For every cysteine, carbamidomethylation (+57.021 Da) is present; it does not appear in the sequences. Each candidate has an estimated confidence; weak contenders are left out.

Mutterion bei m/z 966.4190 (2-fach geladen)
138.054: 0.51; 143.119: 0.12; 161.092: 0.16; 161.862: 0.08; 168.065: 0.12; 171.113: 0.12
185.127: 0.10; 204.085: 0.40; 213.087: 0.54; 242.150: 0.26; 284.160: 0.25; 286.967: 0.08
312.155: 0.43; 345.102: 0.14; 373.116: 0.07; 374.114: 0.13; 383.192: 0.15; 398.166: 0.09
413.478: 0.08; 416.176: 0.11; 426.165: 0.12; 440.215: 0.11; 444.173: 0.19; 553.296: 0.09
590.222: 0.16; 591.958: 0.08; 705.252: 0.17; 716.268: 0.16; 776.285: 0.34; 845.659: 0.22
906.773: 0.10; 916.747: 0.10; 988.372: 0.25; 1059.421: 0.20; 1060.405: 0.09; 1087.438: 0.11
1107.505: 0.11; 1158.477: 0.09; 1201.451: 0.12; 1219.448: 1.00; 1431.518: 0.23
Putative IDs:
1. DGDGVADKDDACPDVAGLAA | 0.90
Modifications: only the fixed ones; Elemental formula: C77H122N22O34S; Theoretical neutral mass: 1930.8215 Da; Error: +1.0 ppm; Intensity explained: 47%; Neutral mass: 1930.823 Da; Order taken from the database: D1-G4, A6-D10, P13-D14, V15-L18
Labelled peaks:
138.054: 0.51 = ?; 143.119: 0.12 = ?; 161.092: 0.16 = y2; 161.862: 0.08 = ?; 168.065: 0.12 = ?; 171.113: 0.12 = ?
185.127: 0.10 = ?; 204.085: 0.40 = ?; 213.087: 0.54 = ?; 242.150: 0.26 = int AGL; 284.160: 0.25 = ?; 286.967: 0.08 = ?
312.155: 0.43 = int PDV; 345.102: 0.14 = b4; 373.116: 0.07 = int CPD; 374.114: 0.13 = ?; 383.192: 0.15 = int PDVA; 398.166: 0.09 = ?
413.478: 0.08 = ?; 416.176: 0.11 = a5; 426.165: 0.12 = b5-H2O; 440.215: 0.11 = int PDVAG; 444.173: 0.19 = b5; 553.296: 0.09 = int PDVAGL
590.222: 0.16 = ?; 591.958: 0.08 = ?; 705.252: 0.17 = ?; 716.268: 0.16 = b14^2+; 776.285: 0.34 = ?; 845.659: 0.22 = ?
906.773: 0.10 = ?; 916.747: 0.10 = ?; 988.372: 0.25 = b10; 1059.421: 0.20 = b11; 1060.405: 0.09 = ?; 1087.438: 0.11 = ?
1107.505: 0.11 = ?; 1158.477: 0.09 = ?; 1201.451: 0.12 = b12-H2O; 1219.448: 1.00 = b12; 1431.518: 0.23 = b14

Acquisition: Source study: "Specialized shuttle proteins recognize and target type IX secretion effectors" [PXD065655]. The sample originates from Flavobacterium johnsoniae. The sample: strain: CJ1827 (streptomycin-resistant derivative of ATCC 17061); material: cell lysate; medium: Casitone Yeast Extract (CYE); extract: anti-GFP co-immunoprecipitation after DSSO cross-linking. The digest was prepared with trypsin. Mass spectrometer used: Q Exactive Plus. Multiply charged fragments may be listed at their singly charged m/z, since the data were charge-deconvoluted.